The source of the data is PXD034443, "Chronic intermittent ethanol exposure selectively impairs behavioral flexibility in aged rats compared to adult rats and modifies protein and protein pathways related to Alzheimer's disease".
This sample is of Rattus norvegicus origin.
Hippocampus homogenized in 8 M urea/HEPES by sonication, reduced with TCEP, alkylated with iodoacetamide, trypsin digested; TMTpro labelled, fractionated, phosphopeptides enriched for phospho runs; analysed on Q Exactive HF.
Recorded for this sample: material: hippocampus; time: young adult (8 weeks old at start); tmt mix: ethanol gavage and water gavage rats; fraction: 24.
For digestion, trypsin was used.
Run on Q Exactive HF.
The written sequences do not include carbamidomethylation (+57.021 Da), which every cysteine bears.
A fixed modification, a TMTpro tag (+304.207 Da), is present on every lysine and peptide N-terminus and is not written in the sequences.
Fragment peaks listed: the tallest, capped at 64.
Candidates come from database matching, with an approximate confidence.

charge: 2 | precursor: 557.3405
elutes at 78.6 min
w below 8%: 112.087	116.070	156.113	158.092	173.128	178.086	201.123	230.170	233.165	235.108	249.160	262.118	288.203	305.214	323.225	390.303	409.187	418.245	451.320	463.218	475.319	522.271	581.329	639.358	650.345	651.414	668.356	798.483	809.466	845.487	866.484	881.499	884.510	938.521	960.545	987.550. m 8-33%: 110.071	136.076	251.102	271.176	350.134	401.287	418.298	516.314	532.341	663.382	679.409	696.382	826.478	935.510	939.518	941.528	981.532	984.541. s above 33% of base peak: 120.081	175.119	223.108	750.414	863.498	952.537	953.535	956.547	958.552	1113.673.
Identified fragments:
112.09 R-NH3 immonium
120.08 F immonium
158.09 y1-NH3
175.12 y1
271.18 y2-NH3
288.20 y2
305.21 tag ion
390.30 a1
418.25 y3-NH3
418.30 b1
475.32 b2
532.34 b3
639.36 y5
651.41 a4
679.41 b4
696.38 y6
798.48 a5
826.48 b5
1113.67 precursor
Peptide matches:
#1 LGGFFIR: 99%
Modifications: only the fixed ones; Precursor error: -0.2 ppm; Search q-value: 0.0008; Protein match: Glycerol-3-phosphate acyltransferase 1, mitochondrial (Gpam, P97564); Taxon: Rattus norvegicus; Neutral mass: 1112.666 Da; Order not fixed by the main ion series: none